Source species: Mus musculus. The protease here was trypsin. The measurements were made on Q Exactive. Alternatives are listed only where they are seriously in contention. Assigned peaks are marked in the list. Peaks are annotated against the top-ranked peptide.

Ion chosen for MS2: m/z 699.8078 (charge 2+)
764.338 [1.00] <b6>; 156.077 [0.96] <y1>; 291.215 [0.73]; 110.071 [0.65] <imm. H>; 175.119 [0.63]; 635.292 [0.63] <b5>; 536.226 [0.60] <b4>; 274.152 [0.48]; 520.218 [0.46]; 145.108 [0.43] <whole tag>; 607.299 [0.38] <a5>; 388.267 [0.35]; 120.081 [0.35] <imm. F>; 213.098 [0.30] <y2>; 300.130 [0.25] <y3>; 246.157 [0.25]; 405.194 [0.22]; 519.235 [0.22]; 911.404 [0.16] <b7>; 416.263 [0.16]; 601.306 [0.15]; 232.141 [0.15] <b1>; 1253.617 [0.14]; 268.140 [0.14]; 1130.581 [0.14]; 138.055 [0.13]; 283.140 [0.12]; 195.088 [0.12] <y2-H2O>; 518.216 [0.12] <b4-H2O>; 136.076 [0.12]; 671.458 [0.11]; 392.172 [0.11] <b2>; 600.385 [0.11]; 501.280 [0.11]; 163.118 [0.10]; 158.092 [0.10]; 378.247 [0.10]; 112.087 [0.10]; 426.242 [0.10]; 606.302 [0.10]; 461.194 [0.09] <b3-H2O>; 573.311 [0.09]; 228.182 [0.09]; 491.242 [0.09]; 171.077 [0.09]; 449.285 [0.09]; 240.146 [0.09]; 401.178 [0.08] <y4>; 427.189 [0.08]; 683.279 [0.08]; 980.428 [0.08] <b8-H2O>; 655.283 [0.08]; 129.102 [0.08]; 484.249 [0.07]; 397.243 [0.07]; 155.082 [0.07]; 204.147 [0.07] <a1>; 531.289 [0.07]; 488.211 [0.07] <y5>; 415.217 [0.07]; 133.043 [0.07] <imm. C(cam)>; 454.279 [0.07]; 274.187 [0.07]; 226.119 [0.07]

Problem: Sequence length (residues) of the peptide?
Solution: 12 residues.

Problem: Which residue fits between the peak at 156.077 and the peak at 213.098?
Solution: gap=57.021; residue=glycine (G); residue mass=57.021

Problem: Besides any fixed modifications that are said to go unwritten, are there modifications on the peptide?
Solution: Yes. Present: an iTRAQ 4-plex tag on the N-terminus and carbamidomethylation on C2.

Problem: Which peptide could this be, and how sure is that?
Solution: [iTRAQ4plex]-SC[Carbamidomethyl]SGVEFSTSGH 0.99

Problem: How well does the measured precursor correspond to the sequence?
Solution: The mass error is +0.5 ppm, as the calculated m/z is 699.8074.

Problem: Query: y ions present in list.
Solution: y1, y2, y3, y4 and y5.

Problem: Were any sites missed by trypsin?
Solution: Missed sites: 0.